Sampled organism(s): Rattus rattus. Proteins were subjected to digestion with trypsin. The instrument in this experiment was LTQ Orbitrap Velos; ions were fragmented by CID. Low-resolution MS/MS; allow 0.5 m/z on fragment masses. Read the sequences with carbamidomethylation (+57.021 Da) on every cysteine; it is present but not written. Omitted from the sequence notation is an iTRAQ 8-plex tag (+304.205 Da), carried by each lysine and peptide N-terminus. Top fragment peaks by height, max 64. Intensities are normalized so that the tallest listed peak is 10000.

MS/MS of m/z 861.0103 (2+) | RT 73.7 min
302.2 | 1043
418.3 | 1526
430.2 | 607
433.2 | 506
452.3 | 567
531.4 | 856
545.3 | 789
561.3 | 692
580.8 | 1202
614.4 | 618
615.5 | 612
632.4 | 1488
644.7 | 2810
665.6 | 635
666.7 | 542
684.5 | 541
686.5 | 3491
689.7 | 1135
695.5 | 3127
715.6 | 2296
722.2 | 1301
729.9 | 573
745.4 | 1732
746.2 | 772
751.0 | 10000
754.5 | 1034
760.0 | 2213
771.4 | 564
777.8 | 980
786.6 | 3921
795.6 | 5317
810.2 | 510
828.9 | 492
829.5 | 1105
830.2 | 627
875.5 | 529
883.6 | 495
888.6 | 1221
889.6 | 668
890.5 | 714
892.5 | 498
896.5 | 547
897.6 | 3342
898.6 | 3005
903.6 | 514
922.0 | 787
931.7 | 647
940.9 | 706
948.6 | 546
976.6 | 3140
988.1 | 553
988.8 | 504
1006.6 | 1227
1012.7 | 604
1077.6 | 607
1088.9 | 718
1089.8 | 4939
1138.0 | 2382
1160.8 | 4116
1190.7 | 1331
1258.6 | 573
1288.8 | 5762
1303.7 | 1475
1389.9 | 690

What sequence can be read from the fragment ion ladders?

The neutral mass is 1720.006 Da for the 2+ precursor at m/z 861.0103.

The y ladder begins at 19.018 (water plus a proton) and is read from the C-terminus:
y 433.2: +414.2 = residues left unassigned
y 561.3: +128.1 = Q
y 632.4: +71.1 = A
y 745.4: +113.0 = L/I
y 892.5: +147.1 = F
y 1006.6: +114.1 = N
y 1077.6: +71.0 = A
y 1190.7: +113.1 = L/I
y 1303.7: +113.0 = L/I
Going from the last y ion to the whole peptide (MH+): 417.3 = L/I with the terminal +304.21

b series from the N-terminal end, starting value H+ (1.007):
b1 418.3: +417.3 = L/I with the terminal +304.21
b2 531.4: +113.1 = L/I
b3 644.7: +113.3 = L/I
b4 715.6: +70.9 = A
b5 829.5: +113.9 = N
b6 976.6: +147.1 = F
b7 1089.8: +113.2 = L/I
b8 1160.8: +71.0 = A
b9 1288.8: +128.0 = Q
b10 1389.9: +101.1 = T
Last b ion to MH+ minus water: 313.1 = residues left unassigned

Together the steps give LLLANFLAQT<gap 313.1>, with each open stretch written as its mass. I and L are not distinguished.

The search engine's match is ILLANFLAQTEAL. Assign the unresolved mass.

EAL accounts for the 313.1 gap (calc. 313.164).
The whole peptide comes to 1720.008 Da, against 1720.006 measured.

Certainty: confident, 99%
Ion assignments: b1 = 418.3, y4 = 433.2, b2 = 531.4, y5 = 561.3, y6-H2O = 614.4, y6 = 632.4, b3 = 644.7, b4 = 715.6, y7 = 745.4, y7 13C = 746.2, b5 = 829.5, y8-NH3 = 875.5, y8 = 892.5, a6 = 948.6, b6 = 976.6, y9 = 1006.6, y10 = 1077.6, b7 = 1089.8, b8 = 1160.8, y11 = 1190.7, b9 = 1288.8, y12 = 1303.7, b10 = 1389.9